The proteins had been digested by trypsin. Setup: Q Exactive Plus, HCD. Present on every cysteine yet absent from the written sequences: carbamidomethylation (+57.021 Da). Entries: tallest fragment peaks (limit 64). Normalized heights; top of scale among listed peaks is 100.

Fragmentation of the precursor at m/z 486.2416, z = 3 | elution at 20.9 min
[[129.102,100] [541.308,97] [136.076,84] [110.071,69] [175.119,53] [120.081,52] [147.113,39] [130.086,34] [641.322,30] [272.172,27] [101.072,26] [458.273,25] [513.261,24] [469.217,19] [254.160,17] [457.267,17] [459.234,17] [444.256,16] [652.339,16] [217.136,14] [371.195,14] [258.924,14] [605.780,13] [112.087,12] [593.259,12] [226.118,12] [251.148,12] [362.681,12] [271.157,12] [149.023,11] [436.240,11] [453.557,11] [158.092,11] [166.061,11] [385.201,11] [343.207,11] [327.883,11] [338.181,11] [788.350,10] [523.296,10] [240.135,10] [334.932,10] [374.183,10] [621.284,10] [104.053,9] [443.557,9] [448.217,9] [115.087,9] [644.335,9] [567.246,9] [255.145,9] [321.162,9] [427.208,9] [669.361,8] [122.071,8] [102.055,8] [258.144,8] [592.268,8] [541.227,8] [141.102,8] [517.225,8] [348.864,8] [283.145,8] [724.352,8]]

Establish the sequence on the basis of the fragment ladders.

A neutral mass of 1455.703 Da follows from the precursor at m/z 486.2416 with charge 3+.

The y series goes from the C-terminus, and its starting value is water plus a proton (19.018):
y1 175.119: +156.101 = R
y2 272.172: +97.053 = P
y3 343.207: +71.035 = A
y4 444.256: +101.049 = T
y5 541.308: +97.052 = P
y6 669.361: +128.053 = Q
Last y -> MH+ (whole peptide): 787.35 = a gap of unknown composition

The b ladder begins at 1.007 (a proton) and is read from the N-terminus:
b2 254.160: +253.153 = a gap that fits P + R (order open)
b3 385.201: +131.041 = M
b4 513.261: +128.060 = Q
b5 641.322: +128.061 = Q
b6 788.350: +147.028 = M(+15.99)

Putting the steps together: <253.153>MQQM[+15.9949]QPTAPR. This is not a full sequence.

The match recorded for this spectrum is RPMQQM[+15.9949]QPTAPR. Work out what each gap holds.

Gap 253.153 -> RP (253.154)
Calculated mass 1455.707 Da; observed 1455.703 Da.

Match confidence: high, 99%
Matched peaks: 175.119 = y(1), 272.172 = y(2), 343.207 = y(3), 444.256 = y(4), 541.308 = y(5), 271.157 = y(5)^2+, 669.361 = y(6), 254.160 = b(2), 385.201 = b(3), 513.261 = b(4), 641.322 = b(5), 321.162 = b(5)^2+, 788.350 = b(6), 158.092 = y(1)-NH3, 255.145 = y(2)-NH3, 523.296 = y(5)-H2O, 652.339 = y(6)-NH3, 724.352 = b(6)-CH4SO, 101.072 = immonium Q, 104.053 = immonium M, 112.087 = immonium R-NH3